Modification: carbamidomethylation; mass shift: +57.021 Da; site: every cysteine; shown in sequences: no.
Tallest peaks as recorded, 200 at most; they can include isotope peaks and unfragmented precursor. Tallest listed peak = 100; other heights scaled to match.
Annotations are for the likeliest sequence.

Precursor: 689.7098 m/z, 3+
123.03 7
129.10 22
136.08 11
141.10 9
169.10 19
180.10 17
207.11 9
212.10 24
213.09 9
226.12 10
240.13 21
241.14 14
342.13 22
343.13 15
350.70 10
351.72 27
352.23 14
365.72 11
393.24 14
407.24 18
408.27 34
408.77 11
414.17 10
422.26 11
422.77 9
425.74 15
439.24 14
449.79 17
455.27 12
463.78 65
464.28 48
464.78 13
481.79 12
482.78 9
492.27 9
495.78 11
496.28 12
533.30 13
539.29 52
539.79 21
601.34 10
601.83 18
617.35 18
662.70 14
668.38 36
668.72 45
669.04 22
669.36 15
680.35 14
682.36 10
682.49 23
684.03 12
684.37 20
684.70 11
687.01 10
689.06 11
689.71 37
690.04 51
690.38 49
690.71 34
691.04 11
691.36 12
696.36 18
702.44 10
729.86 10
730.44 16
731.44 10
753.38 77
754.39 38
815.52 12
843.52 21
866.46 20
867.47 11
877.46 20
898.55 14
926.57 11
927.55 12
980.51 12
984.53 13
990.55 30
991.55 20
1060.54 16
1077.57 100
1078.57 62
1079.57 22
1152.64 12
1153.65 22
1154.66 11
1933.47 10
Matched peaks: 533.30 [y5], 696.36 [y6], 753.38 [y7], 866.46 [y8], 980.51 [y9], 1077.57 [y10], 539.29 [y10++], 669.36 [y12++], 617.35 [b5], 730.44 [b6], 365.72 [b6++], 843.52 [b7], 422.26 [b7++], 990.55 [b8], 495.78 [b8++], 601.34 [b10++], 129.10 [y1-H2O], 1060.54 [y10-NH3], 702.44 [a6], 815.52 [a7], 668.38 [precursor-CH4SO+++], 684.03 [precursor-NH3+++], 689.71 [precursor+++], 136.08 [imm(Y)], 422.77 [b7++ M+1], 496.28 [b8++ M+1], 539.79 [y10++ M+1], 668.72 [precursor-CH4SO+++ M+1], 684.37 [precursor-NH3+++ M+1], 684.70 [precursor-NH3+++ M+2], 690.04 [precursor+++ M+1], 690.38 [precursor+++ M+2], 690.71 [precursor+++ M+3], 731.44 [b6 M+1], 754.39 [y7 M+1], 867.47 [y8 M+1], 991.55 [b8 M+1], 1078.57 [y10 M+1], 1079.57 [y10 M+2]
Call: RFKGQILM[+15.9949]PNIGYGSNKK (almost certain)
Modifications: oxidation on M8
Formula: C92H151N27O25S
Calculated monoisotopic mass: 2066.1095 Da
Error: -0.9 ppm
Matched intensity: 56%
Protein: Large ribosomal subunit protein eL32 (RPL32, P62910)
Order not fixed by the main ion series: R1-Q5, G14-K18

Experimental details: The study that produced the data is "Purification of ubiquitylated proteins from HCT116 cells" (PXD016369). Species: Homo sapiens. Conditions of this sample: strain: HCT116; material: cells; health: colon carcinoma; treatment: untreated; dose: 0 M; time: 0 min; extract: di-Gly peptide enrichment of TUBE-captured ubiquitylated proteins. The sample was digested using trypsin. Instrument for these spectra: Q Exactive.